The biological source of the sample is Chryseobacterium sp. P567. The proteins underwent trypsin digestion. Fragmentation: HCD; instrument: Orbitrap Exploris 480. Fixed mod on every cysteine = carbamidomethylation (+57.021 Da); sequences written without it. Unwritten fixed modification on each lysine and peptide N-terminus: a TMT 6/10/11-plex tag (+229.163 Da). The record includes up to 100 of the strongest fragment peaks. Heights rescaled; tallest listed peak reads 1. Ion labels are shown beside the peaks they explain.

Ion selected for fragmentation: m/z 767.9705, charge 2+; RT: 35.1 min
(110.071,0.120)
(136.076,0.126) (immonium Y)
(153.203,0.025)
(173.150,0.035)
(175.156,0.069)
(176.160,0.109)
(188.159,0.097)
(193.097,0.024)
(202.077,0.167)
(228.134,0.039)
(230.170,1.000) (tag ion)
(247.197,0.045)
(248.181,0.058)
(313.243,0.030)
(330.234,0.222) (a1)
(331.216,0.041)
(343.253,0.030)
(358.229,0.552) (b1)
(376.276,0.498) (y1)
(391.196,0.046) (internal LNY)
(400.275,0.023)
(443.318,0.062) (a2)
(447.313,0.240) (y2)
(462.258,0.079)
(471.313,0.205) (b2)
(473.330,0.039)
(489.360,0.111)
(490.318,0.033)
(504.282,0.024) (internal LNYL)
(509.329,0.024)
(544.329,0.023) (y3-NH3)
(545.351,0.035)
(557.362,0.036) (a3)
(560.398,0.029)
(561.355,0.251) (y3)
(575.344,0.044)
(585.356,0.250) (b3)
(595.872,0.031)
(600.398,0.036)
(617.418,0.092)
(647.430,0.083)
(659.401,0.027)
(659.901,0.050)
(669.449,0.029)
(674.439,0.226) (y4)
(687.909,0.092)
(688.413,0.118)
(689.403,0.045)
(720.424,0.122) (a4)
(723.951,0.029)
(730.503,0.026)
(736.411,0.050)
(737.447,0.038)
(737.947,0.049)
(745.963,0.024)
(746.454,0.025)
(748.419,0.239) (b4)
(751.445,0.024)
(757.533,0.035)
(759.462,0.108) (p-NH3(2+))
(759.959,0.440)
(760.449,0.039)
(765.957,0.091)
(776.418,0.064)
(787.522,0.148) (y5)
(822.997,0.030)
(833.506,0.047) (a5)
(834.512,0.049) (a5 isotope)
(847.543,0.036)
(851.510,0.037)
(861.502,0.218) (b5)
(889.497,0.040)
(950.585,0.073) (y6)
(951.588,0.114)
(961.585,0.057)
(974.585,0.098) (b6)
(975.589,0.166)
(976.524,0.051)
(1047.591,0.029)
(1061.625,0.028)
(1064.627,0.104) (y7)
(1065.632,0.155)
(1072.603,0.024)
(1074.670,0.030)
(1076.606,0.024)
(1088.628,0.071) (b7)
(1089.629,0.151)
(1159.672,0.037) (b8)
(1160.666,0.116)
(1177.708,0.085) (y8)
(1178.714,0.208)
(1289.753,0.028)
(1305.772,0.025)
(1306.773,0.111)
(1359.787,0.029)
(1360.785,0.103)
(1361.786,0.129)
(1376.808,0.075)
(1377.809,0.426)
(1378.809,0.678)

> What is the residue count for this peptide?
The peptide is 9 residues long.

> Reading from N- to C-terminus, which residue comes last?
It is lysine (K).

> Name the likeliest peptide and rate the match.
QLNYLLNAK, almost certain, 99%